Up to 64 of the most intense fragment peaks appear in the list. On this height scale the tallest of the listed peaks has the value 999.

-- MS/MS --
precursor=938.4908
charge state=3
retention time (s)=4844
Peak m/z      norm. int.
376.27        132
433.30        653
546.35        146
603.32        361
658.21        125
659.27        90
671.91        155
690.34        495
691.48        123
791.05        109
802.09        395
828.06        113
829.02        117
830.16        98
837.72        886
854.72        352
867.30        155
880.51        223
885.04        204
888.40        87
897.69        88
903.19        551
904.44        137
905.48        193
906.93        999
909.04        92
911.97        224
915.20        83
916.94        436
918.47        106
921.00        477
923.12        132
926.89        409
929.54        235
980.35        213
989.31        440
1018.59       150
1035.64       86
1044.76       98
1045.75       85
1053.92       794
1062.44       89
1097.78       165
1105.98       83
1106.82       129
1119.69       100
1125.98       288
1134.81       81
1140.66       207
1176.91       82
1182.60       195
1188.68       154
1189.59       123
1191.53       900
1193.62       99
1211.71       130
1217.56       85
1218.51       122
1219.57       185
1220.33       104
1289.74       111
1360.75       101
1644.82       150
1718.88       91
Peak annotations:
| m/z | ion |
|---|---|
| 376.27 | y1 |
| 433.30 | y2 |
| 546.35 | y3 |
| 603.32 | y4 |
| 690.34 | y5 |
| 691.48 | y5 isotope |
| 802.09 | b12++ |
| 837.72 | b13++ or y6 |
| 929.54 | b15-H2O++ |
| 989.31 | b16++ |
| 1018.59 | b7 |
| 1035.64 | y8-H2O |
| 1062.44 | b17++ |
| 1105.98 | b18++ |
| 1134.81 | b19++ |
| 1140.66 | y9 |
| 1188.68 | b8 |
| 1189.59 | b8 isotope |
| 1191.53 | y20++ or b20++ |
| 1193.62 | y10-H2O |
| 1211.71 | y10 |
| 1219.57 | b21++ |
| 1289.74 | b9 |
| 1360.75 | b10 |
Proposed peptide: [TMT6plex]-TTQETIDK[Acetyl]TANQASDTFSGIGK[TMT6plex] (prob. 99%)
PTMs: a TMT 6/10/11-plex tag on the N-terminus, acetylation on K8 and a TMT 6/10/11-plex tag on K22
Elemental formula: C114[13C]8H199N29[15N]2O44
Theoretical neutral mass: 2812.4496 Da
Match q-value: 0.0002
Organism: Homo sapiens

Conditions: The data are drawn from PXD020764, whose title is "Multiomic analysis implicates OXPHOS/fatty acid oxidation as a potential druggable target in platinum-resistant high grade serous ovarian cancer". The sample was obtained from Homo sapiens. Experimental condition: material: cells; health: high grade serous ovarian cancer; extract: acetyl-lysine peptide enrichment (acetylome); multiplexed conditions: cell line pairs (platinum-sensitive and resistant), carboplatin 8 h, 24 h or vehicle, plus bridge channel. Digestion of the proteins employed trypsin. MS/MS on Orbitrap Fusion, fragmentation by CID. MS2 resolution: low (0.5 m/z tolerance).